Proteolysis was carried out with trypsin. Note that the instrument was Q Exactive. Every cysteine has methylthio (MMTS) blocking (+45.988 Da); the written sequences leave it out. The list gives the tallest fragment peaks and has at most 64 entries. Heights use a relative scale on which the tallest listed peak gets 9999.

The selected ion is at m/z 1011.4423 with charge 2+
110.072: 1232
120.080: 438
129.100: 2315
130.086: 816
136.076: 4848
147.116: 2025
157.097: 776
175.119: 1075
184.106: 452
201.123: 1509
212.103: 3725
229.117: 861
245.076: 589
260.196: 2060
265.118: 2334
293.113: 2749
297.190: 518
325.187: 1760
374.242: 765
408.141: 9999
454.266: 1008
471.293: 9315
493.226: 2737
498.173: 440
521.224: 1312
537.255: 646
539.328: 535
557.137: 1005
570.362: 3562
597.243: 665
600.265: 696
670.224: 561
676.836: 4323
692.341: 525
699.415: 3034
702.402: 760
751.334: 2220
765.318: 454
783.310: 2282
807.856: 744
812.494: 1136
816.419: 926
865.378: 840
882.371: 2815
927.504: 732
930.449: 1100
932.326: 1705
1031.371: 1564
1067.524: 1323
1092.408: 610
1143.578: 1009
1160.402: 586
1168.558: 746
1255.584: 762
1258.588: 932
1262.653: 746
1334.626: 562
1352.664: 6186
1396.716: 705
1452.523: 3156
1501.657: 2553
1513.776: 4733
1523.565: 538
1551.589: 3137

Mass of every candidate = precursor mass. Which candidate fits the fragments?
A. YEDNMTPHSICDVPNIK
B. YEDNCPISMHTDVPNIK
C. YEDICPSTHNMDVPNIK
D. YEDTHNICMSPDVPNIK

The answer is YEDICPSTHNMDVPNIK, option C.

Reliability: near certain
Assigned peaks:
| m/z | ion |
|---|---|
| 110.07 | immonium H |
| 130.09 | y1-NH3 |
| 136.08 | immonium Y |
| 184.11 | int(PN-CO) |
| 201.12 | int(DI-CO) |
| 212.10 | int(PN) |
| 229.12 | int(DI) |
| 245.08 | int(ED) |
| 260.20 | y2 |
| 265.12 | a2 |
| 293.11 | b2 |
| 325.19 | int(PNI) |
| 374.24 | y3 |
| 408.14 | b3 |
| 454.27 | y4-NH3 |
| 471.29 | y4 |
| 493.23 | a4 |
| 498.17 | int(HNMD) |
| 521.22 | b4 |
| 570.36 | y5 |
| 670.22 | b5 |
| 676.84 | y12²⁺ |
| 751.33 | y13²⁺ |
| 1067.52 | y9 |
| 1092.41 | b9 |
| 1352.66 | y12 |
| 1452.52 | b12 |
| 1501.66 | y13 |
| 1551.59 | b13 |